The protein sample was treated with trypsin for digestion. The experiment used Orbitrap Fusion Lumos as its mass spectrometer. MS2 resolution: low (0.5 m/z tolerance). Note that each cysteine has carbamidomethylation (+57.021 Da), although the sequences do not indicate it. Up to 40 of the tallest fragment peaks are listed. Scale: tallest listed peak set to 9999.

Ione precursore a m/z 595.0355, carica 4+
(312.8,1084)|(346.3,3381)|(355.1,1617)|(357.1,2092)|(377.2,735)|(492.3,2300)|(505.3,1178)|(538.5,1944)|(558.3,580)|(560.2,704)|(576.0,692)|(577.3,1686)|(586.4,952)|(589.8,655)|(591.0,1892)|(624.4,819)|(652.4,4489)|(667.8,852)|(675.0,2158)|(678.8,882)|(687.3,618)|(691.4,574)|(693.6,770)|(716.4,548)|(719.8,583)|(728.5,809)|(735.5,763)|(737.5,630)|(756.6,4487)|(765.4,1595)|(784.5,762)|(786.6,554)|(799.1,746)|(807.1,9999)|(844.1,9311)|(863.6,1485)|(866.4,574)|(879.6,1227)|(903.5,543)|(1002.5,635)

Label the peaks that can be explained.
807.1 is y13²⁺, 844.1 is b14²⁺, 652.4 is b6, 756.6 is y12²⁺, 346.3 is y6²⁺, 492.3 is y4, 675.0 is y11²⁺, 538.5 is y13³⁺, 591.0 is parent-H2O⁴⁺, 765.4 is b7, 863.6 is y14²⁺, 879.6 is b15²⁺, 505.3 is b5, 667.8 is b17³⁺, 624.4 is a6, 377.2 is y3, 737.5 is a7, 691.4 is y6, 866.4 is b8, 786.6 is b13²⁺

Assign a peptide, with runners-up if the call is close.
SRGFGFITYCRPEDAKDAMR
Certainty: high

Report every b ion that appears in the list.
b5, b6, b7, b8, b13, b14, b15 and b17.

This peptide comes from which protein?
Cold-inducible RNA-binding protein-like (LOC110081132, A0A6J0U042), residues 46 to 65.

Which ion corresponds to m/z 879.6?
Peak at m/z 879.6, assigned b15²⁺: the first 15 residues (SRGFGFITYCRPEDA), charge 2+.